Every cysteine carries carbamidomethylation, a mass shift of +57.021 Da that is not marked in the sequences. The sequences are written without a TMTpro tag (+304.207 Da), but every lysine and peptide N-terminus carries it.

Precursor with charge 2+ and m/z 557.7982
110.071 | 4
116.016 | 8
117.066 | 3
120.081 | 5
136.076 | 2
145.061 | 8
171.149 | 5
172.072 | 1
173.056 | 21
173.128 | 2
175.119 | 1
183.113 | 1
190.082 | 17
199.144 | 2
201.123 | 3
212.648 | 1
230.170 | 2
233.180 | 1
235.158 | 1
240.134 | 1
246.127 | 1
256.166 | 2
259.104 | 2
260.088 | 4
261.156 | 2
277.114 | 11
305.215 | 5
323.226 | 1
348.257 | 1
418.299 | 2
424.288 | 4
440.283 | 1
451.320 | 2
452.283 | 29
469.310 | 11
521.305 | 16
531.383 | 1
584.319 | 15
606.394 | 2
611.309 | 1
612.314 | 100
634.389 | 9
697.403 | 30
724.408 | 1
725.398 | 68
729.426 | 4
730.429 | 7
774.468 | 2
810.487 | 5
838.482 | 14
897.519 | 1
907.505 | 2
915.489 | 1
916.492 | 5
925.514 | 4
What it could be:
1. FCIISGN (95%)
Elemental formula: C43[13C]7H80N10[15N]2O14S; Monoisotopic mass: 1113.5813 Da; Backbone bonds with an ion: 5 of 6; Precursor neutral mass: 1113.582 Da; Cleavage: one end was not made by the enzyme; Stretches of unproven order: G6-N7
Annotation: 117.066 [internal-SG-28], 120.081 [imm. F], 145.061 [internal-SG], 172.072 [y2-18], 173.056 [y2-17], 173.128 [internal-IS-28], 183.113 [internal-IS-18], 190.082 [y2], 201.123 [internal-IS], 259.104 [y3-18], 260.088 [y3-17], 277.114 [y3], 305.215 [intact tag], 424.288 [a1], 452.283 [b1], 584.319 [a2], 612.314 [b2], 697.403 [a3], 725.398 [b3], 810.487 [a4], 838.482 [b4], 897.519 [a5], 907.505 [b5-18], 925.514 [b5]

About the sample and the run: Organism(s): Rattus norvegicus. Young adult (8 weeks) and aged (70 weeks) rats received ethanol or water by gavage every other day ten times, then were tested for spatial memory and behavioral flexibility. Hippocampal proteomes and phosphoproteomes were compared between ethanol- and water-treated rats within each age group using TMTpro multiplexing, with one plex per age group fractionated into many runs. The sample: material: hippocampus; time: aged (70 weeks old at start); tmt mix: ethanol gavage and water gavage rats; fraction: 12. Proteins were digested with trypsin. The instrument used was Q Exactive HF.